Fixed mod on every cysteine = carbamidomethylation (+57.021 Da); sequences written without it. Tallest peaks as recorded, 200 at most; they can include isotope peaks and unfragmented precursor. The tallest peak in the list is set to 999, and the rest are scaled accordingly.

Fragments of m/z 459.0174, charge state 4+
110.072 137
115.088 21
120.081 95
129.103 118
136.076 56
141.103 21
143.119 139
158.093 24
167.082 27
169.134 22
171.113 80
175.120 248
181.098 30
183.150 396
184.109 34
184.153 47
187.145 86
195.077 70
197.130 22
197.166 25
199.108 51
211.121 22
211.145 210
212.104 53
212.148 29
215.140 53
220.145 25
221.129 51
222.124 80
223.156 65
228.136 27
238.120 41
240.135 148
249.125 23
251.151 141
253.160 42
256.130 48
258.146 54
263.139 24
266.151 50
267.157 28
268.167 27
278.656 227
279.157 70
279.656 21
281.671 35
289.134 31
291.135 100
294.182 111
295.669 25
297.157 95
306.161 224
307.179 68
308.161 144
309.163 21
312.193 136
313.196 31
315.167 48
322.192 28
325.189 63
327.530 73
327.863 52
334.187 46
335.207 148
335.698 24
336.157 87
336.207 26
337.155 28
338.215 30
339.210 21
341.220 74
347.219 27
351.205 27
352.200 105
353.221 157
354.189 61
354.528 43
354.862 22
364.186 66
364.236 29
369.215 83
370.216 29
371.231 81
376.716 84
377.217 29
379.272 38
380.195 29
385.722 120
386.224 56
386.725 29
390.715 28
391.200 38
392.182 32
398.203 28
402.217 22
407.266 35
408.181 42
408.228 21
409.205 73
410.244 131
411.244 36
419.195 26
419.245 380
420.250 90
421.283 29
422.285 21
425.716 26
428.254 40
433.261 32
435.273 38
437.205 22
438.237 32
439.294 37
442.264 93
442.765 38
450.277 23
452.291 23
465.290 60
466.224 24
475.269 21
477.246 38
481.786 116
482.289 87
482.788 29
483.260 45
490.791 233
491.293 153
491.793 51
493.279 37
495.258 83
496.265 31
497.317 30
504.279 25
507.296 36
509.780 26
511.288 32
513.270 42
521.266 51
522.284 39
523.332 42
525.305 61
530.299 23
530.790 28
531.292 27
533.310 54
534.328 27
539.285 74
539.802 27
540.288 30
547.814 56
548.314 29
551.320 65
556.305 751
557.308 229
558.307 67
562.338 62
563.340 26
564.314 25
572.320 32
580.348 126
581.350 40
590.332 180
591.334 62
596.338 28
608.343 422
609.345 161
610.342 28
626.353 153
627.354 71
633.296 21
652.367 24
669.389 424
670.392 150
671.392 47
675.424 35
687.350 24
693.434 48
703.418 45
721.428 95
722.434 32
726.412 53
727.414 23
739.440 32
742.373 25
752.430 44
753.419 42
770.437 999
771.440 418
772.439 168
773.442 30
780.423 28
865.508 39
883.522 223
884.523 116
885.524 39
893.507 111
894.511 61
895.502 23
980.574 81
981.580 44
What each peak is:
| m/z | ion |
|---|---|
| 175.120 | y1 |
| 306.161 | y2 |
| 419.245 | y3 |
| 556.305 | y4 |
| 278.656 | y4++ |
| 669.389 | y5 |
| 770.437 | y6 |
| 385.722 | y6++ |
| 883.522 | y7 |
| 442.264 | y7++ |
| 980.574 | y8 |
| 490.791 | y8++ |
| 327.530 | y8+++ |
| 547.814 | y9++ |
| 258.146 | b2 |
| 371.231 | b3 |
| 626.353 | b6 |
| 739.440 | b7 |
| 158.093 | y1-NH3 |
| 289.134 | y2-NH3 |
| 402.217 | y3-NH3 |
| 652.367 | y5-NH3 |
| 752.430 | y6-H2O |
| 376.716 | y6-H2O++ |
| 865.508 | y7-H2O |
| 433.261 | y7-H2O++ |
| 481.786 | y8-H2O++ |
| 240.135 | b2-H2O |
| 353.221 | b3-H2O |
| 450.277 | b4-H2O |
| 551.320 | b5-H2O |
| 608.343 | b6-H2O |
| 721.428 | b7-H2O |
| 143.119 | int(GI-CO) |
| 171.113 | int(GI) |
| 181.098 | int(PT-H2O) |
| 183.150 | int(LP-CO) |
| 184.109 | int(NP-CO) |
| 187.145 | int(LT-CO) |
| 197.130 | int(LT-H2O) |
| 199.108 | int(PT) |
| 211.145 | int(LP) |
| 212.104 | int(NP) |
| 215.140 | int(LT) |
| 223.156 | int(LH-CO) |
| 228.136 | int(IN) |
| 238.120 | int(PTG-H2O) |
| 251.151 | int(LH) |
| 256.130 | int(PTG) |
| 294.182 | int(LPT-H2O) |
| 312.193 | int(LPT) |
| 325.189 | int(INP) |
| 334.187 | int(TLH-H2O) |
| 352.200 | int(TLH) |
| 364.236 | int(LHI) |
| 369.215 | int(LPTG) |
| 483.260 | int(PTGIN) |
| 562.338 | int(PLTLH) |
| 675.424 | int(PLTLHI) |
| 110.072 | imm H |
| 184.153 | int(LP-CO) iso1 |
| 212.148 | int(LP) iso1 |
| 279.157 | y4++ iso1 |
| 279.656 | y4++ iso2 |
| 313.196 | int(LPT) iso1 |
| 327.863 | y8+++ iso1 |
| 370.216 | int(LPTG) iso1 |
| 377.217 | y6-H2O++ iso1 |
| 386.224 | y6++ iso1 |
| 386.725 | y6++ iso2 |
| 420.250 | y3 iso1 |
| 442.765 | y7++ iso1 |
| 482.289 | y8-H2O++ iso1 |
| 482.788 | y8-H2O++ iso2 |
| 491.293 | y8++ iso1 |
| 491.793 | y8++ iso2 |
| 548.314 | y9++ iso1 |
| 557.308 | y4 iso1 |
| 558.307 | y4 iso2 |
| 563.340 | int(PLTLH) iso1 |
| 609.345 | b6-H2O iso1 |
| 627.354 | b6 iso1 |
| 670.392 | y5 iso1 |
| 671.392 | y5 iso2 |
| 722.434 | b7-H2O iso1 |
| 771.440 | y6 iso1 |
| 772.439 | y6 iso2 |
| 773.442 | y6 iso3 |
| 884.523 | y7 iso1 |
| 885.524 | y7 iso2 |
| 981.580 | y8 iso1 |
Hits:
1. EKLPTGINPLTLHIMR | very high, 99%
PTMs: none | Molecular formula: C82H141N23O22S | Error: +3.4 ppm | Organism: Homo sapiens

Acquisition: The sample was obtained from Homo sapiens. Peptide fragmentation: HCD.